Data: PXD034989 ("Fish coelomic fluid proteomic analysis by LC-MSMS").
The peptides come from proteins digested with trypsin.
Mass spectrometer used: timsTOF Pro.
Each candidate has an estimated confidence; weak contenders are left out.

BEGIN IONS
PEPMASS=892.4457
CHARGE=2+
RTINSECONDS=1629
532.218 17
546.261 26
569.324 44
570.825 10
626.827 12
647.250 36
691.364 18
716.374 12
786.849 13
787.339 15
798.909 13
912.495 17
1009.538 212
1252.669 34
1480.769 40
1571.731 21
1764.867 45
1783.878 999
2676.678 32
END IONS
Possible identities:
* TSDVEDKPPVAVAGQDR (prob. 0.99)
Mods: none
Chemical formula: C74H122N22O29
Theoretical neutral mass: 1782.8748 Da
Mass error: +1.1 ppm
Matched intensity: 91%
Backbone bonds with an ion: 8 of 16
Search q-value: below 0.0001
Neutral mass: 1782.877 Da
Residues the ladder does not order: T1-D3, P9-V10, A11-V12, A13-R17
Assigned peaks: b5 at 532.218; y5 at 546.261; y11++ at 569.324; y12++ at 626.827; b6 at 647.250; y13++ at 691.364; y7 at 716.374; y9 at 912.495; y10 at 1009.538; y12 at 1252.669; y14 at 1480.769; p at 1783.878